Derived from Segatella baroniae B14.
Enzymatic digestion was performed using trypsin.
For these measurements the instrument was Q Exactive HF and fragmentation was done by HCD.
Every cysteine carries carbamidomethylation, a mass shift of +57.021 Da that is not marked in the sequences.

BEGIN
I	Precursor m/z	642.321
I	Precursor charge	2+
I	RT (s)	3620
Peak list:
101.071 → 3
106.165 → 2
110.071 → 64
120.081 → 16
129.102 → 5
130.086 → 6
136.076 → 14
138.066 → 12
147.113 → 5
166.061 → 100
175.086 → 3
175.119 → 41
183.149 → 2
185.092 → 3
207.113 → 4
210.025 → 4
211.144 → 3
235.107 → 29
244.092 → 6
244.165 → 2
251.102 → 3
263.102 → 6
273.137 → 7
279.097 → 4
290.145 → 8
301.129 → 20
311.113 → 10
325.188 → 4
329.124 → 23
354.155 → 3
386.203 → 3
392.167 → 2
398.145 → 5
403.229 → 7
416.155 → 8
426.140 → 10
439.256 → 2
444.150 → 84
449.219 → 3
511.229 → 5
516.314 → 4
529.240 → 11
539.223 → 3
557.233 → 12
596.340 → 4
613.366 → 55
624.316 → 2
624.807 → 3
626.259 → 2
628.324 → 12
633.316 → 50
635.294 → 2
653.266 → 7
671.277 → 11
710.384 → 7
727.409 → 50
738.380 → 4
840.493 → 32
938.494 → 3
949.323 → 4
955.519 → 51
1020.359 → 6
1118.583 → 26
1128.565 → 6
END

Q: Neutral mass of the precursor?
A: By the relation M = (m/z − 1.00728) × 2, M is 1282.627 Da.

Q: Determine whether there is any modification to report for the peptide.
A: Yes, this peptide carries formylation on the N-terminus.

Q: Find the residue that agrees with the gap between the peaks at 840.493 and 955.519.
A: Here the gap is 115.026, a match for aspartate (D) with its residue mass of 115.027.

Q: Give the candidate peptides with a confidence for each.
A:
1. [Formyl]-HYDINPIIDR 90%

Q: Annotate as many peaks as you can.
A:
m/z 110.071: imm. H
m/z 136.076: imm. Y
m/z 138.066: a(1)
m/z 166.061: b(1)
m/z 175.119: y(1)
m/z 183.149: internal PI-CO
m/z 211.144: internal PI
m/z 251.102: internal YD-CO
m/z 279.097: internal YD
m/z 290.145: y(2)
m/z 301.129: a(2)
m/z 311.113: b(2)-H2O
m/z 325.188: internal INP
m/z 329.124: b(2)
m/z 386.203: y(3)-NH3
m/z 403.229: y(3)
m/z 416.155: a(3)
m/z 426.140: b(3)-H2O
m/z 439.256: internal PIID
m/z 444.150: b(3)
m/z 516.314: y(4)
m/z 529.240: a(4)
m/z 539.223: b(4)-H2O
m/z 557.233: b(4)
m/z 596.340: y(5)-NH3
m/z 613.366: y(5)
m/z 633.316: precursor-H2O++
m/z 653.266: b(5)-H2O
m/z 671.277: b(5)
m/z 710.384: y(6)-NH3
m/z 727.409: y(6)
m/z 840.493: y(7)
m/z 938.494: y(8)-NH3
m/z 955.519: y(8)
m/z 1118.583: y(9)

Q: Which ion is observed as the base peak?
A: Peak at m/z 166.061, assigned b(1): the first residue (H), charge 1+.

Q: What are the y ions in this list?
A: y1, y2, y3, y4, y5, y6, y7, y8 and y9.